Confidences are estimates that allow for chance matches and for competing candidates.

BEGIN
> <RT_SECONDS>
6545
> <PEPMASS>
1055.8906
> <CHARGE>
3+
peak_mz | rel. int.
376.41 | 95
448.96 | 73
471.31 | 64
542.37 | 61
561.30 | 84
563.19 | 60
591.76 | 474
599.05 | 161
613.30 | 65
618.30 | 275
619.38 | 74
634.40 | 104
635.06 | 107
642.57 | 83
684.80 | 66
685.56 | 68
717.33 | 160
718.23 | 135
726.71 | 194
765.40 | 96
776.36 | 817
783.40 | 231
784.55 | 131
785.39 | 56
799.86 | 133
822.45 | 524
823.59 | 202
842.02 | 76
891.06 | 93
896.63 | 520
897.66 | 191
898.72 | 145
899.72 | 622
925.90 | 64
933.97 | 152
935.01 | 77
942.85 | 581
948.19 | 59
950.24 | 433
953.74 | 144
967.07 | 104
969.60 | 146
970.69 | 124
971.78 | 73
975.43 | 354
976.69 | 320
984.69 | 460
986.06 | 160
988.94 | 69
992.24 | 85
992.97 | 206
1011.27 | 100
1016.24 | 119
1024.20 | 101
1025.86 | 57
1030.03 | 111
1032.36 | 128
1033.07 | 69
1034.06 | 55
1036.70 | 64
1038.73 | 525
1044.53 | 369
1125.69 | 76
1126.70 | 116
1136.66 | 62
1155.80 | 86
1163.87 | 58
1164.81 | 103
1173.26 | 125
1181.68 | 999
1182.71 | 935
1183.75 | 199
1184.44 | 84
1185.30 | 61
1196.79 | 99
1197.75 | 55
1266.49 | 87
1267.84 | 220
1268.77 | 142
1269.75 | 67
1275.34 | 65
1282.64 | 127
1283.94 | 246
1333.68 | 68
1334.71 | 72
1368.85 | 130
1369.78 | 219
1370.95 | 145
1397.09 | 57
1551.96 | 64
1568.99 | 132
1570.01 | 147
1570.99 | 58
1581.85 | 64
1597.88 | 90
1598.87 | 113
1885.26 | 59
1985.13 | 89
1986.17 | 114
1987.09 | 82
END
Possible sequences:
  (tmt)-QIAAK(ac)IGGDAATTVNNSTPDFGFGGQK(tmt) (99%)
Formula: C133[13C]8H223N35[15N]2O45
Mass error: -0.3 ppm
Intensity explained: 64%
Bonds covered: 21 of 26
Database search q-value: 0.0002
Protein: Far upstream element-binding protein 2 (KHSRP, Q92945)
Protein positions: 83-109
Protein's organism: Homo sapiens
Precursor neutral mass: 3164.650 Da
Labelled peaks: 376.41 y1; 448.96 b6^2; 471.31 b2; 542.37 b3; 561.30 y3; 591.76 y9^2; 599.05 b10^2; 613.30 b4; 618.30 y4; 619.38 y4 M+1; 634.40 b11^2; 726.71 b13-H2O^2; 765.40 y5; 776.36 b14-H2O^2 or b14-NH3^2; 783.40 b5; 784.55 b5 M+1; 799.86 y13^2; 822.45 y6; 823.59 y6 M+1; 842.02 b15^2; 896.63 b6; 897.66 b6 M+1; 899.72 y15^2; 942.85 b17^2; 950.24 y16^2; 953.74 b7; 969.60 y7; 976.69 y17-H2O^2; 992.97 b18^2; 1125.69 b9; 1126.70 y21-H2O^2; 1181.68 y9; 1182.71 y9 M+1; 1196.79 b10; 1197.75 b10 M+1; 1267.84 b11; 1268.77 b11 M+1; 1282.64 y10; 1368.85 b12; 1369.78 y11; 1370.95 y11 M+1; 1551.96 b14-NH3; 1568.99 b14; 1570.01 b14 M+1; 1597.88 y13; 1985.13 b18; 1986.17 b18 M+1

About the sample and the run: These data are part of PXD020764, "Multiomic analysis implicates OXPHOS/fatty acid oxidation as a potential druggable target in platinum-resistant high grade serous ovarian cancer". In terms of species, the sample is from Homo sapiens. Sample details: material: cells; health: high grade serous ovarian cancer; extract: acetyl-lysine peptide enrichment (acetylome); multiplexed conditions: cell line pairs (platinum-sensitive and resistant), carboplatin 8 h, 24 h or vehicle, plus bridge channel. Proteins were subjected to digestion with trypsin. The mass spectrometer used was Orbitrap Fusion, with CID as the fragmentation method. Fragment masses are of low resolution, good to about 0.5 m/z.